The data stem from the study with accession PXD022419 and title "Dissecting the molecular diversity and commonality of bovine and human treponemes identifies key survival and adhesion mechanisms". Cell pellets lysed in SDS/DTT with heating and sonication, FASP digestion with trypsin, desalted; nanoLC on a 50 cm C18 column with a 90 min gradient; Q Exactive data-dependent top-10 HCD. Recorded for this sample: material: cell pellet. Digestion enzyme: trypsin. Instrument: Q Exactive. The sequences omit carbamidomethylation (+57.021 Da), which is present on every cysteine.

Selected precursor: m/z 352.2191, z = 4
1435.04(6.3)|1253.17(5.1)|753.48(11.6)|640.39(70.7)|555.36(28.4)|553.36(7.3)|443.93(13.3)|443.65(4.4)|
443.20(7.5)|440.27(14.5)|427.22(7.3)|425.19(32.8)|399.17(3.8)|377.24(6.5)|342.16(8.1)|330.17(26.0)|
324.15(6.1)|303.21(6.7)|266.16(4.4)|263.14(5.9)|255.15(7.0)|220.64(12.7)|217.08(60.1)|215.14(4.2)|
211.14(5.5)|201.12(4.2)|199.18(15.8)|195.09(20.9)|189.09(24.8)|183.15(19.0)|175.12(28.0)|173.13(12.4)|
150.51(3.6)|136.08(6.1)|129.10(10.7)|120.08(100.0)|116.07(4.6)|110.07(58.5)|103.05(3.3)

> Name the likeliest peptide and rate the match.
SEIIPIISLHKR
P(correct): 0.99

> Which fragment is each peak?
[(110.07, "immonium H"), (173.13, "int. IS-CO"), (175.12, "y1"), (183.15, "int. IP-CO"), (189.09, "a2"), (201.12, "int. IS"), (211.14, "int. IP"), (217.08, "b2"), (220.64, "y3++"), (303.21, "y2"), (330.17, "b3"), (377.24, "y6++"), (440.27, "y3"), (553.36, "y4"), (640.39, "y5"), (753.48, "y6")]

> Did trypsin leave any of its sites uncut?
1 left uncut: after K11.

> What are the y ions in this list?
y1, y2, y3, y4, y5 and y6.

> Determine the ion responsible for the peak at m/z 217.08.
The ion at m/z 217.08 is b2, corresponding to the first 2 residues (SE), charge 1+.

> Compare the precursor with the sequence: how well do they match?
With a calculated m/z of 352.2186, the error comes to +1.4 ppm.